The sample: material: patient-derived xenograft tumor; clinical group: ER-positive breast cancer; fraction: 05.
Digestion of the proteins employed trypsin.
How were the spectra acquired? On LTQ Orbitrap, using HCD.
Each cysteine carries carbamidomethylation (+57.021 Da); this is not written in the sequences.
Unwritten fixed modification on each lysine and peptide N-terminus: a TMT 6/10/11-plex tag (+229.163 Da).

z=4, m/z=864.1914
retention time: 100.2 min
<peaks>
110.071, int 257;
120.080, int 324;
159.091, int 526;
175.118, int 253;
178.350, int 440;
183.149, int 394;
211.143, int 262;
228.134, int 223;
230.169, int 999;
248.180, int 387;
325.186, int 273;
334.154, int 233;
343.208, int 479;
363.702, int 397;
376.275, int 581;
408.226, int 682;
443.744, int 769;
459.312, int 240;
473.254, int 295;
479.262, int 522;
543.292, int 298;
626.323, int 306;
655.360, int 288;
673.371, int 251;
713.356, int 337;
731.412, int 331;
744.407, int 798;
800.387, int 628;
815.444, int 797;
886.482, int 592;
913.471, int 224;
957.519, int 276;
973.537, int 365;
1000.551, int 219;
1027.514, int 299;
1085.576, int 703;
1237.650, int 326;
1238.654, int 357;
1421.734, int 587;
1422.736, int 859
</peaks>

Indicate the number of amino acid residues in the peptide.
32 amino acid residues.

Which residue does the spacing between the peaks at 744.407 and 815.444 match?
The spacing of 71.037 matches alanine (A), whose residue mass is 71.037.

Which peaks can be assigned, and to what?
175.118 is y1 +R; 343.208 is y3 +PA; 626.323 is y6 +GPE; 713.356 is y7 +S; 800.387 is y8 +S; 913.471 is y9 +L; 1027.514 is y10 +N; 1237.650 is y12 +PL; 1421.734 is y14 +PS; 473.254 is b2 +QD; 673.371 is b4 +LS; 744.407 is b5 +A; 815.444 is b6 +A; 886.482 is b7 +A; 957.519 is b8 +A; 1085.576 is b10 +AG; 655.360 is b4-H2O; 183.149 is internal PL-CO; 211.143 is internal PL; 228.134 is internal LN; 325.186 is internal PLN; 334.154 is internal FW; 120.080 is immonium F; 159.091 is immonium W; 230.169 is whole tag; 1238.654 is y12 isotope; 1422.736 is y14 isotope

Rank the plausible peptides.
QDLSAAAAAGIFWASDVEPSPLNLSSGPEPAR (99%)

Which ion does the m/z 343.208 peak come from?
The ion y3 accounts for m/z 343.208: the last 3 residues (PAR), charge 1+.

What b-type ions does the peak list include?
b2, b4, b5, b6, b7, b8 and b10.